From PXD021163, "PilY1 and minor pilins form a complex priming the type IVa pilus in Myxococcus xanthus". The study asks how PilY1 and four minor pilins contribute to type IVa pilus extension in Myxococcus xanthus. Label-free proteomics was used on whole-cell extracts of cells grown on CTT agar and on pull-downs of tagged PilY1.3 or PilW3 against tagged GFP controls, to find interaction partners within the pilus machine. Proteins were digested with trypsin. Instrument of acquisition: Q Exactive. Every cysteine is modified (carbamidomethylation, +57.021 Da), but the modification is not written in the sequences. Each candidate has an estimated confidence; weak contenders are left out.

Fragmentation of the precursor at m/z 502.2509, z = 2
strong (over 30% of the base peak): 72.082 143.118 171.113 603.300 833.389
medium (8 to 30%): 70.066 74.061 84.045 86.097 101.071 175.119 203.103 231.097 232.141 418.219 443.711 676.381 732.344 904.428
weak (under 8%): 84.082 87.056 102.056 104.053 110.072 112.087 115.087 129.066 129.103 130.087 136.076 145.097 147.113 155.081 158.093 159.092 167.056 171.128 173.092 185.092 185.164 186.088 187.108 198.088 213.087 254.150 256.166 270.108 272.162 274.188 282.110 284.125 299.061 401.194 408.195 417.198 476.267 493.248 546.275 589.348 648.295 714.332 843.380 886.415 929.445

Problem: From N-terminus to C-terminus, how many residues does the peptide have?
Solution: Length: 9 residues.

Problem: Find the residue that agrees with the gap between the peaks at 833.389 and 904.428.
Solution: The gap comes to 71.039. The residue that fits is alanine (A), residue mass 71.037.

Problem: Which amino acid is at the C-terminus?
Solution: Arginine, i.e. R.

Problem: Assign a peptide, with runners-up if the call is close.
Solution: VATEGQWGR
Probability correct: 99%

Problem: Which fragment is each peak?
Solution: 175.119 is y1 +R, 232.141 is y2 +G, 418.219 is y3 +W, 546.275 is y4 +Q, 603.300 is y5 +G, 732.344 is y6 +E, 833.389 is y7 +T, 417.198 is y7^2, 904.428 is y8 +A, 171.113 is b2 +VA, 272.162 is b3 +T, 158.093 is y1-NH3, 401.194 is y3-NH3, 714.332 is y6-H2O, 408.195 is y7-H2O^2, 886.415 is y8-H2O, 443.711 is y8-H2O^2, 254.150 is b3-H2O, 143.118 is a2, 493.248 is prec-H2O^2, 145.097 is internal-AT-CO, 155.081 is internal-AT-H2O, 173.092 is internal-AT, 186.088 is internal-GQ, 203.103 is internal-TE-CO, 213.087 is internal-TE-H2O, 231.097 is internal-TE, 72.082 is imm V, 74.061 is imm T, 84.045 is imm E-H2O, 101.071 is imm Q, 102.056 is imm E, 112.087 is imm R-NH3, 159.092 is imm W

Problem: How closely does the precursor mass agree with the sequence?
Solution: theoretical_mz=502.2514; error=-1.0 ppm.

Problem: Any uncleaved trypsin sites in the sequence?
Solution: Count: 0.